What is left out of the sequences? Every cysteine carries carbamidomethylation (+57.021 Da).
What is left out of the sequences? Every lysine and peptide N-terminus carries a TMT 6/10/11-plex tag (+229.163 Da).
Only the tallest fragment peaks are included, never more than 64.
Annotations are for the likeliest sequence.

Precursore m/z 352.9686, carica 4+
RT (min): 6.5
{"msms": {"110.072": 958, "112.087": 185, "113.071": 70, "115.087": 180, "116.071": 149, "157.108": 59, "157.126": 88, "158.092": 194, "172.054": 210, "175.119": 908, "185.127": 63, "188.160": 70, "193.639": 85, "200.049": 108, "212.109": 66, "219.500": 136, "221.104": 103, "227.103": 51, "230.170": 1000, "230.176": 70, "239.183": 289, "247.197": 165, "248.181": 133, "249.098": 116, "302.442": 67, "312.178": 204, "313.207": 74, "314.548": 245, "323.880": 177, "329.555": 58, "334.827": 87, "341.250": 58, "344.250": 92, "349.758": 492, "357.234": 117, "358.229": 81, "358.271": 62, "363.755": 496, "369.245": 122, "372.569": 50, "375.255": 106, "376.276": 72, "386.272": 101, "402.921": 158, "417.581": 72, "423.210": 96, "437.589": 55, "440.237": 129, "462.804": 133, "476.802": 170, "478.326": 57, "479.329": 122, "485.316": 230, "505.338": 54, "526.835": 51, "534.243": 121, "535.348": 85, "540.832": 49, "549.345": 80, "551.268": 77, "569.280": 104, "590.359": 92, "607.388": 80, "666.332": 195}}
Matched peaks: 175.119: y1 +R, 312.178: y2 +H, 440.237: y3 +Q, 569.280: y4 +E, 666.332: y5 +P, 386.272: b1 +R, 193.639: b1^2+, 485.316: b4^2+ +KPE, 323.880: b4^3+, 549.345: b5^2+ +Q, 157.108: y1-H2O, 158.092: y1-NH3, 423.210: y3-NH3, 212.109: y3-NH3^2+, 551.268: y4-H2O, 363.755: b2-NH3^2+, 476.802: b4-NH3^2+, 540.832: b5-NH3^2+, 227.103: internal PE, 110.072: Imm-H, 112.087: Imm-R-NH3, 230.170: cleaved tag
Top hit: RKPEQHR 0.99
Precursor error: -0.8 ppm
Share of listed intensity explained: 54%
Bond coverage: 6 of 6
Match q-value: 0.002
Source protein: Ubiquitin carboxyl-terminal hydrolase 11 (USP11, P51784)
Position in protein: 507-513
Observed mass: 1407.845 Da
Order not shown by the fragments: none

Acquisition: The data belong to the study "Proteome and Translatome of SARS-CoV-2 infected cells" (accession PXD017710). The sample was obtained from Homo sapiens. Conditions of this sample: run type: fraction series; material: cells; fraction: 6. The digesting enzyme was trypsin. The spectra come from Q Exactive HF, and fragmentation was by HCD.